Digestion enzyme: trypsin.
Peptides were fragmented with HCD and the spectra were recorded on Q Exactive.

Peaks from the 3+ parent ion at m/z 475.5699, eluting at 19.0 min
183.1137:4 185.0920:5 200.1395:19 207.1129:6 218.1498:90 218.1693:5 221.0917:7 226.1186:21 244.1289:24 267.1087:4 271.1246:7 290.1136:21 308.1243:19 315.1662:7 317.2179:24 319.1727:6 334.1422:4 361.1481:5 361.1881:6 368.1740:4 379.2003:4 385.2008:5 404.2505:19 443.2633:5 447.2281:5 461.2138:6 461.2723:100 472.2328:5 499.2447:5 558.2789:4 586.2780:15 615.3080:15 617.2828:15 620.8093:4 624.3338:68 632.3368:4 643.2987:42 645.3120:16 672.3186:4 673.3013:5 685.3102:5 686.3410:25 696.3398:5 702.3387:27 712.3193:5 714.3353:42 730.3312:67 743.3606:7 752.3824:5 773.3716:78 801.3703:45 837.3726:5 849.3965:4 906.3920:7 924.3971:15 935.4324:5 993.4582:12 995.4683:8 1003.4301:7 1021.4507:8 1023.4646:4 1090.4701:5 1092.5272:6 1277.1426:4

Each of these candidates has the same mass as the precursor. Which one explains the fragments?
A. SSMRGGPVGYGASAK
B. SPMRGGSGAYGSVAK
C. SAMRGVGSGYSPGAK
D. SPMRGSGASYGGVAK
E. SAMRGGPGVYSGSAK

B, SPMRGGSGAYGSVAK.

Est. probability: 0.99
Fragment annotation: y2 (218.1498), y3 (317.2179), y4 (404.2505), y5 (461.2723), y6 (624.3338), y13^2+ (620.8093), b2 (185.0920), b4 (472.2328), b6 (586.2780), b7 (673.3013), b8 (730.3312), b9 (801.3703), b11 (1021.4507), y2-H2O (200.1395), y5-H2O (443.2633), b8-H2O (712.3193), b12-H2O (1090.4701), a6 (558.2789), a7 (645.3120), a8 (702.3387), a9 (773.3716), a11 (993.4582), internal YG (221.0917), internal GSV-H2O (226.1186), internal GSV (244.1289), internal YGS-H2O (290.1136), internal YGS (308.1243), internal GSVA (315.1662), internal PMR (385.2008), internal PMRGG (499.2447)